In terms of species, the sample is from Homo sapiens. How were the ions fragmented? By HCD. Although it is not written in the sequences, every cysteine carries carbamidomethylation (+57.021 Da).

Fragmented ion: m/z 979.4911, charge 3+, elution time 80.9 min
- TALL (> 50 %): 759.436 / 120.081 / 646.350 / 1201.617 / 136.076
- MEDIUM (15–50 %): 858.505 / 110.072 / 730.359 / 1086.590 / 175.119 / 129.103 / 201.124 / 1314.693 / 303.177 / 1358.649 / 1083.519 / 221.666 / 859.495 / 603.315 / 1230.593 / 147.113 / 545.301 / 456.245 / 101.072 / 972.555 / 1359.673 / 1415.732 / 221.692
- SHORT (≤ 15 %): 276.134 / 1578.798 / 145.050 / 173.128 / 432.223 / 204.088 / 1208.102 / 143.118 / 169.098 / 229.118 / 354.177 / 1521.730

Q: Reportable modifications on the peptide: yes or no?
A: No.

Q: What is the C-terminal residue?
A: Residue: arginine (R).

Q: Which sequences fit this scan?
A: ISSASFHPQQFQYTLDNNVLTLEQR
Match probability: 99%

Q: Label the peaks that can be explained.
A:
759.436,y6
120.081,immonium F
646.350,y5
1201.617,y10
136.076,immonium Y
858.505,y7
110.072,immonium H
730.359,b7
1086.590,y9
175.119,y1
201.124,b2
1314.693,y11
303.177,y2
1358.649,b12
1083.519,b10
1230.593,b11
545.301,y4
101.072,immonium Q
972.555,y8
1359.673,y23-H2O++
1415.732,y12
276.134,QF internal
1578.798,y13
173.128,a2
432.223,y3
229.118,LD internal
354.177,PQQ internal
1521.730,b13

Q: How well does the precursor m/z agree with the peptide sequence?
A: Theoretical m/z 979.4894; mass error +1.7 ppm.

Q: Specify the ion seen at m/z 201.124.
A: m/z 201.124, ion b2, the first 2 residues (IS), charge 1+.